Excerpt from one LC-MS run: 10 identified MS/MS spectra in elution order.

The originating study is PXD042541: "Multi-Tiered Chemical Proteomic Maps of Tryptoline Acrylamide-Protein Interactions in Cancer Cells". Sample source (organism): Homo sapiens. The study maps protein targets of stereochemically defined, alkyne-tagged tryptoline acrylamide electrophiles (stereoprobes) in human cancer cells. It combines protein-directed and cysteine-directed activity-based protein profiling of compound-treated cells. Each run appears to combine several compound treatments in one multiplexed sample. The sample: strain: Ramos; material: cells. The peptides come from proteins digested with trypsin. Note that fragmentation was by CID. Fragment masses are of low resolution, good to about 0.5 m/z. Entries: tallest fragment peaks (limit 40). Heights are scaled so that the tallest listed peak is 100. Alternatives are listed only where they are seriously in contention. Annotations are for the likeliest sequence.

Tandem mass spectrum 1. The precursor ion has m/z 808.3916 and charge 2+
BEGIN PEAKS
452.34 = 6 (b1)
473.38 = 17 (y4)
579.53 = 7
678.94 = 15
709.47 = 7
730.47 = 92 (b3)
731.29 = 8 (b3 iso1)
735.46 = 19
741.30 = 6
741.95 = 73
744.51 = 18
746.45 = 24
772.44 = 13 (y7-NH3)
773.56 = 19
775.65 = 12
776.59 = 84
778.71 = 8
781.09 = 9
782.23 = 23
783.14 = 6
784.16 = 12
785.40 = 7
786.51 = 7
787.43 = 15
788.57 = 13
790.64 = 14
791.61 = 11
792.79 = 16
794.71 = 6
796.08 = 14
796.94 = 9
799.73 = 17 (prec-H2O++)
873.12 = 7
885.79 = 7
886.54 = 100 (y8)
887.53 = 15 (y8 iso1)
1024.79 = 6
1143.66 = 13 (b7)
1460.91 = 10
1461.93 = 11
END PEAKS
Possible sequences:
1. [TMTpro]-FYDPSNDNPSR [high]
Species: Homo sapiens; Observed mass: 1614.769 Da; Stretches of unproven order: Y2-D3, P4-D7, N8-R11

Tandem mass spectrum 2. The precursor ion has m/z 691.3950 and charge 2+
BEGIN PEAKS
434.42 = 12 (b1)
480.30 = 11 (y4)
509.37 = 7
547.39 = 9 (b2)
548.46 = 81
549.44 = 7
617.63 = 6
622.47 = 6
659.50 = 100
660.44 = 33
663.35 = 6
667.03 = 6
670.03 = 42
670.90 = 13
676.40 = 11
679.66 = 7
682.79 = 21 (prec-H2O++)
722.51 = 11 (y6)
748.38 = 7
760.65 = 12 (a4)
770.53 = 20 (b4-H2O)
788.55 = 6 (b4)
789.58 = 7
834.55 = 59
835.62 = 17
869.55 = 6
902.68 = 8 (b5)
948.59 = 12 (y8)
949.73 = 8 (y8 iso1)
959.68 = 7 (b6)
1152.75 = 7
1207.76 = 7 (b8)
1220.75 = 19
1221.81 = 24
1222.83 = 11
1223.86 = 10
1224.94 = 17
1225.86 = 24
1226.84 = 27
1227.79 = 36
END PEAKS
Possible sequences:
1. [TMTpro]-ELIQNGFTR [very high]
Species: Homo sapiens; Observed mass: 1380.775 Da; Stretches of unproven order: F7-T8

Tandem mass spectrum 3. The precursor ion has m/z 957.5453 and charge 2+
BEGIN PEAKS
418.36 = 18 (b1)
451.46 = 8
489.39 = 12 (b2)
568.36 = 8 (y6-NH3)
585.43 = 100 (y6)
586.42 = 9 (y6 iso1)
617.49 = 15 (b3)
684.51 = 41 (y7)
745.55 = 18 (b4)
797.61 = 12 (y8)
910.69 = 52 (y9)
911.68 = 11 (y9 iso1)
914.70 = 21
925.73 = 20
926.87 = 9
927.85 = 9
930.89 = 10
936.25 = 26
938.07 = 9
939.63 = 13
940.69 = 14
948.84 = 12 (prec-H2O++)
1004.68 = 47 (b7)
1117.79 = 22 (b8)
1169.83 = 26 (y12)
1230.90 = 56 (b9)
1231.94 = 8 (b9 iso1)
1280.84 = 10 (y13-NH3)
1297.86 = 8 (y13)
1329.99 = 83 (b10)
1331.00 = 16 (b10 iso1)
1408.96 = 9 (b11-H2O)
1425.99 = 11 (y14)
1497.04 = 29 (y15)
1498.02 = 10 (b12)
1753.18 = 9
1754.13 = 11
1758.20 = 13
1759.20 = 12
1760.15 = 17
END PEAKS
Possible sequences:
1. [TMTpro]-LAQQGSDLIVPAGGQR [very high]
Species: Homo sapiens; Observed mass: 1913.076 Da; Stretches of unproven order: G5-D7, P11-A12, G13-R16

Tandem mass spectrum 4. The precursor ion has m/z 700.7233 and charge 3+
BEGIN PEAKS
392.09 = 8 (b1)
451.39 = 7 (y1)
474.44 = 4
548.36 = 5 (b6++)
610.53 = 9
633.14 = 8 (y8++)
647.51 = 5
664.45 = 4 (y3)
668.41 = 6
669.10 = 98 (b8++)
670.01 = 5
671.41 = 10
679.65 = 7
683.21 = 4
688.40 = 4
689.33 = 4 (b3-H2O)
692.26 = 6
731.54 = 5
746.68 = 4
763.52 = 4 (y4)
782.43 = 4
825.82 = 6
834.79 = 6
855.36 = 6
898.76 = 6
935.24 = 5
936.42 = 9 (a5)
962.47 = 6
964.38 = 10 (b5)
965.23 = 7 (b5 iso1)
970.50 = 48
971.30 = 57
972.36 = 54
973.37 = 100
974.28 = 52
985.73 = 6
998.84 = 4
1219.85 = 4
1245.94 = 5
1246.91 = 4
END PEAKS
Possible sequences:
1. [TMTpro]-SWEEQMIEVGRK[TMTpro] [high]
Species: Homo sapiens; Observed mass: 2099.148 Da; Stretches of unproven order: W2-E4, I7-E8, G10-R11

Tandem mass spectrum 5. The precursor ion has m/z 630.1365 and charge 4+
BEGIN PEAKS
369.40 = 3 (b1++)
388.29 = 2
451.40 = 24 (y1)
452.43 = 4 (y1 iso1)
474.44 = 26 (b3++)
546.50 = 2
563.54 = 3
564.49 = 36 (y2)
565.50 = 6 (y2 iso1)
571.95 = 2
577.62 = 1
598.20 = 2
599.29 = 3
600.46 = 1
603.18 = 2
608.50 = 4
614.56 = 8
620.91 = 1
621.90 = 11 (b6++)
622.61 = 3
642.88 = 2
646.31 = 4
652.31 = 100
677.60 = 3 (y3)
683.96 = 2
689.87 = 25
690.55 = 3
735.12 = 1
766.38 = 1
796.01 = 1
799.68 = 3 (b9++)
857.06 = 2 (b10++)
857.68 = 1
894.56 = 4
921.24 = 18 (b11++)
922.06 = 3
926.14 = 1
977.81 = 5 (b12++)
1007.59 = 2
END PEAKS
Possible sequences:
1. [TMTpro]-K[TMTpro]PLPPTPEEDQILK[TMTpro] [very high]
Species: Homo sapiens; Observed mass: 2516.517 Da; Stretches of unproven order: P2-L3, P4-T6, P7-E9

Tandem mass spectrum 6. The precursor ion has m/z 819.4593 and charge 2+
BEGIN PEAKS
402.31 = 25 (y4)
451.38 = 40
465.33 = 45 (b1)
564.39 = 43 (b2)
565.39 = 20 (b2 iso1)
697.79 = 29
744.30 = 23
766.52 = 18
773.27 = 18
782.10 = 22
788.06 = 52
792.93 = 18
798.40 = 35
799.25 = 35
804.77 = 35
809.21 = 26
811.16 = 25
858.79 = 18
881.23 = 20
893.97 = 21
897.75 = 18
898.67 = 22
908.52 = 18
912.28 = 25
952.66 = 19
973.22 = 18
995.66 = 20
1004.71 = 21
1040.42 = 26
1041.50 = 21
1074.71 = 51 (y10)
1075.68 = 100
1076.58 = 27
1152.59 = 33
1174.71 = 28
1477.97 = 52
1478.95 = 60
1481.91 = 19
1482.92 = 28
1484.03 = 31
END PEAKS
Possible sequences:
1. [TMTpro]-C[Carbamidomethyl]VPYAVIEGAVR [high]
Species: Homo sapiens; Observed mass: 1636.904 Da; Stretches of unproven order: P3-E8, G9-R12

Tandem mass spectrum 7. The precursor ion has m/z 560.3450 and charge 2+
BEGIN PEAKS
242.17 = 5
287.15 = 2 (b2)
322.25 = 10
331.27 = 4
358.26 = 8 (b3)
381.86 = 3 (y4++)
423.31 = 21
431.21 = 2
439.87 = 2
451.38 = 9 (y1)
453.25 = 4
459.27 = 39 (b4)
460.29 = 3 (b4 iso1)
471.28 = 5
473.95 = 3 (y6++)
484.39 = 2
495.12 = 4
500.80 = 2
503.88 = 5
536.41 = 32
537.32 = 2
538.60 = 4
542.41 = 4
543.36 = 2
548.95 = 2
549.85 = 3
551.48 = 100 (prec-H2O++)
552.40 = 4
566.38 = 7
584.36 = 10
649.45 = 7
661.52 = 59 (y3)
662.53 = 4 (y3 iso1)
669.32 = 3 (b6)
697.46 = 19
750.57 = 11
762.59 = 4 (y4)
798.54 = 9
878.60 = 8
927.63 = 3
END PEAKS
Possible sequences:
1. [Acetyl]-MIATPLK[TMTpro] [high]
Species: Homo sapiens; Observed mass: 1118.675 Da; Stretches of unproven order: P5-L6

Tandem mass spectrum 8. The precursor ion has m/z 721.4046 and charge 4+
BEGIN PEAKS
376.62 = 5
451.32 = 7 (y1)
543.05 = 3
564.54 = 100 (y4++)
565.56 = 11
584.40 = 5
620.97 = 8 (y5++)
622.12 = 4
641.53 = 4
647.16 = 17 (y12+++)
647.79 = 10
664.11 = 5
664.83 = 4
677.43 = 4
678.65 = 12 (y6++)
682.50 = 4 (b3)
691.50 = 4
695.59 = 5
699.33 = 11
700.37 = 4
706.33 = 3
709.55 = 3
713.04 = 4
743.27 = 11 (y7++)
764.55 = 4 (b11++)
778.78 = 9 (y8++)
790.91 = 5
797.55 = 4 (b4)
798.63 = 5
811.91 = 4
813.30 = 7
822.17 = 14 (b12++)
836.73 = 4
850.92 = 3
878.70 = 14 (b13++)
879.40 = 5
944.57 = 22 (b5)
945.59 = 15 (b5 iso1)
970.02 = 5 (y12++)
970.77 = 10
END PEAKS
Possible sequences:
1. [TMTpro]-TLYDFPGNDAEDLPFK[TMTpro]K[TMTpro] [very high]
Species: Homo sapiens; Observed mass: 2881.589 Da; Stretches of unproven order: T1-Y3, P6-D9, P14-K16

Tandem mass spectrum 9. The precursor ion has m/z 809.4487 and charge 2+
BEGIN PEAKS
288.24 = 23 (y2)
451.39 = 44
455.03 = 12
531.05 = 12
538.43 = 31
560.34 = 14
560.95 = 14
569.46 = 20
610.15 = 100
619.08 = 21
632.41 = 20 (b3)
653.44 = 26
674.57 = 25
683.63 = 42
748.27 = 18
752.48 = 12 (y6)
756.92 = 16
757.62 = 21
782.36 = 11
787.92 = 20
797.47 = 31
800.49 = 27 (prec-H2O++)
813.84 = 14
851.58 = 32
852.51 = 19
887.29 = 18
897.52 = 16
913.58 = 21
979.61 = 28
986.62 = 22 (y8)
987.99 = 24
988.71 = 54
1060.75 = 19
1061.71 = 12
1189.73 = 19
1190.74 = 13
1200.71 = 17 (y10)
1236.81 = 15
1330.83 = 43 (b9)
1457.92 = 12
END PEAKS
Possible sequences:
1. [TMTpro]-IVDFSYSVDLR [high]
Species: Homo sapiens; Observed mass: 1616.883 Da; Stretches of unproven order: V2-D3, F4-S5, Y6-D9, L10-R11

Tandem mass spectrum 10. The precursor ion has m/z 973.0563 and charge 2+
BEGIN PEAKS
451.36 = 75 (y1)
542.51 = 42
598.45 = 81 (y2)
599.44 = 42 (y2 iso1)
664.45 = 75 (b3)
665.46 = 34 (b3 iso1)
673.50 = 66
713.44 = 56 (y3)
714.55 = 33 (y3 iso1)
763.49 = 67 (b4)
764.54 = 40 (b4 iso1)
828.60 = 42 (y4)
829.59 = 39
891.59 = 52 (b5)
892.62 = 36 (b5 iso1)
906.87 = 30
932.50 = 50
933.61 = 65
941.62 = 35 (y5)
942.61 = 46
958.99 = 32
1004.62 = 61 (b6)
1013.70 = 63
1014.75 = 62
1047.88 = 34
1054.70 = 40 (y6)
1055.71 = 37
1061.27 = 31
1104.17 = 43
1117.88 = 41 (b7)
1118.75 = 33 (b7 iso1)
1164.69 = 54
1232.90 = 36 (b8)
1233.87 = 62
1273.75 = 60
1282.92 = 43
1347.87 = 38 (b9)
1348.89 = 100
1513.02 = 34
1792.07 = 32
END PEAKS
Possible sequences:
1. [TMTpro]-EMVVQLLDDFK[TMTpro] [very high]
Species: Homo sapiens; Observed mass: 1944.098 Da; Stretches of unproven order: E1-V3